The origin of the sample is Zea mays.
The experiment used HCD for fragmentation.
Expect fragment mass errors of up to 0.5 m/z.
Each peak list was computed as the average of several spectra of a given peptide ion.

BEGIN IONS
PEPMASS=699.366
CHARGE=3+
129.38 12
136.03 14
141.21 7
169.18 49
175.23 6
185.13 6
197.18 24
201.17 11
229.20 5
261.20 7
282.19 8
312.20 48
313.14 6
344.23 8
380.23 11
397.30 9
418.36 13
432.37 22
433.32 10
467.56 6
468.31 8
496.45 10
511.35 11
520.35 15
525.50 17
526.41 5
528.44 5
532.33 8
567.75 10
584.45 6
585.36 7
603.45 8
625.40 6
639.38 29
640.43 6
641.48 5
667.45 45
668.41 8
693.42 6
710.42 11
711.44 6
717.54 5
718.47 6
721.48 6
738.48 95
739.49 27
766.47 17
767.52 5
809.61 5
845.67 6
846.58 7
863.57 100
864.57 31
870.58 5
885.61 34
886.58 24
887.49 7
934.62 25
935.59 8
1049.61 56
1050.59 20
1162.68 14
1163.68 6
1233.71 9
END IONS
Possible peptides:
- IEHMQVPVDIAPVFSTANK | secure
Mods: none | Chemical formula: C94H150N24O28S | Explained intensity: 60% | Backbone bonds with an ion: 12 of 18 | Residues the ladder does not order: I1-H3, V8-D9, I10-A11, T16-A17, N18-K19
What each peak is:
y2	261.20
y4	433.32
y5	520.35
y6	667.45
y7	766.47
y8	863.57
y8++	432.37
b3	380.23
b4	511.35
b5	639.38
b6	738.48
b7++	418.36
b9	1049.61
b9++	525.50
b11	1233.71
y8-NH3	846.58
a6	710.42
y9 or b8	934.62
y11 or b10	1162.68
precursor-H2O+++	693.42
b5 isotope	640.43
y6 isotope	668.41
b6 isotope	739.49
y7 isotope	767.52
y8 isotope	864.57
b9 isotope	1050.59